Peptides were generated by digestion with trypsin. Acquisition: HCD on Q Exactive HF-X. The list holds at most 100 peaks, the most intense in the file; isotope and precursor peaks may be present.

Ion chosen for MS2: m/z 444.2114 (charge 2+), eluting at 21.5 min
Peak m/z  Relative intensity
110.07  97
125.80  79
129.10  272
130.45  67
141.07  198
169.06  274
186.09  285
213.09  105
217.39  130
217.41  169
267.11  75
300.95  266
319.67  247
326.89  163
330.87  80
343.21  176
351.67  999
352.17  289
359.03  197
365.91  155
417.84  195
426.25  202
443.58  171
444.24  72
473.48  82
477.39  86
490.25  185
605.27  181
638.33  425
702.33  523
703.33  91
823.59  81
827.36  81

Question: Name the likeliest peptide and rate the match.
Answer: ANPDM(ox)PAR (near certain)

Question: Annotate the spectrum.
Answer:
b2-NH3: 169.06
b2: 186.09
internal PD: 213.09
y6-CH4SO(2+): 319.67
y3: 343.21
y6(2+): 351.67
y6(2+) 13C: 352.17
y4-CH4SO: 426.25
y4: 490.25
y6-CH4SO: 638.33
y6: 702.33
y6 13C: 703.33

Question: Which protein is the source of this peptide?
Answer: Translation initiation factor IF-2 (infB, A0AB35FX10, Leuconostoc gelidum), residues 507 to 514 (shared; other genes: 1).

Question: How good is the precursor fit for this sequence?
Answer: Calculated m/z 444.2056 implies an error of +13.0 ppm.

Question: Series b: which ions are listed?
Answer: b2.